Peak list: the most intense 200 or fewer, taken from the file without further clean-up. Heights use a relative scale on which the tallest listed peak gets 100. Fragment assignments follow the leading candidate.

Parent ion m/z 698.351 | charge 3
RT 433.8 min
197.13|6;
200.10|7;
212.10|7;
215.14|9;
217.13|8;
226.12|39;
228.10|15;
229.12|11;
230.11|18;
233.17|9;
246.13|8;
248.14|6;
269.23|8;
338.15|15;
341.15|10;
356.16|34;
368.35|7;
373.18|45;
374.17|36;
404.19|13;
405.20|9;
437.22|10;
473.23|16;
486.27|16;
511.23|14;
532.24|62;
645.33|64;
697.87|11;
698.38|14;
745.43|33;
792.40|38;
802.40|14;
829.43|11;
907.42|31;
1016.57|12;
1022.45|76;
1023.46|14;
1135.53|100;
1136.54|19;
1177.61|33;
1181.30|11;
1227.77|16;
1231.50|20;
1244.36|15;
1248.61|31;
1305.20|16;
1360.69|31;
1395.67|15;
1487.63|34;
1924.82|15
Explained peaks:
197.13,int VP
212.10,int TQ-H2O
226.12,int PQ
228.10,b2-H2O+
229.12,int LD
230.11,int TQ
356.16,b3-H2O+
373.18,int PQF
374.17,b3+
404.19,y3+
473.23,b4+
486.27,int PQFI
532.24,y4+
645.33,y5+
792.40,y6+
907.42,y7+
1022.45,y8+
1135.53,y9+
1136.54,y9+ 13C
1248.61,y10+
Candidate: [Carbamyl]-TTQVPQFILDDFIQNDR
Confidence: 0.99
PTMs: carbamylation on the N-terminus; Theoretical neutral mass: 2092.0225 Da; Matched intensity: 61%; Protein: ATP-dependent RNA helicase A (DHX9, Q08211); Taxon: Homo sapiens; Precursor neutral mass: 2092.031 Da

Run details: Taxonomy: Homo sapiens. Sample details: material: cell lysate tryptic digest; method: 1D RP UHPLC-MS/MS, 480 min gradient. Digestion: trypsin. The technique used to fragment the peptides was HCD.